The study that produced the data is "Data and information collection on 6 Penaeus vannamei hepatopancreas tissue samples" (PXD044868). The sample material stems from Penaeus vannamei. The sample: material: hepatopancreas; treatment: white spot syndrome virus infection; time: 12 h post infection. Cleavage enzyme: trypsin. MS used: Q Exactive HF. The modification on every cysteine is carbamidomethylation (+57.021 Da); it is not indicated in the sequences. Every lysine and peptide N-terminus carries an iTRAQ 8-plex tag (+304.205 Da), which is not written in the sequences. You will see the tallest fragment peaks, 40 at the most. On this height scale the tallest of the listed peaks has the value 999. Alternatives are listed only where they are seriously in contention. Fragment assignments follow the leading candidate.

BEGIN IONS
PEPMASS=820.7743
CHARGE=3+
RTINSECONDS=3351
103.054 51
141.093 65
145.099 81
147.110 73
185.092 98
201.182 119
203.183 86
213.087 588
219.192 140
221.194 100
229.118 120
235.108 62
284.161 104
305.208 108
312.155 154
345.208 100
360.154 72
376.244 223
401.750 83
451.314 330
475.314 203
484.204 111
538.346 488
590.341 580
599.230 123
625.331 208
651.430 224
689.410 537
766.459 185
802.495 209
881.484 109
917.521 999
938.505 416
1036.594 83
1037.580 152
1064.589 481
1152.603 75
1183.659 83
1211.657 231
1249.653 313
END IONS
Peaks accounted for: y(1) at 451.314, y(2) at 538.346, y(3) at 651.430, y(4) at 766.459, y(5) at 881.484, y(6) at 938.505, y(7) at 1037.580, y(8) at 1152.603, y(9) at 1249.653, y(9)^2+ at 625.331, b(1) at 376.244, b(2) at 475.314, b(3) at 590.341, b(4) at 689.410, b(5) at 802.495, b(6) at 917.521, b(7) at 1064.589, b(8) at 1211.657, a(7) at 1036.594, a(8) at 1183.659, int(PD-CO) at 185.092, int(PD) at 213.087, int(ID) at 229.118, int(PDV) at 312.155, int(FPD) at 360.154, int(PDVGD) at 484.204, int(PDVGDD) at 599.230
Likeliest peptide: AVDVIDFFPDVGDDLSK [99%]
PTMs: only the fixed ones; Chemical formula: C98[13C]14H174N24[15N]2O35; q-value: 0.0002; Species: Penaeus vannamei; Measured neutral mass: 2459.301 Da; Order not shown by the fragments: none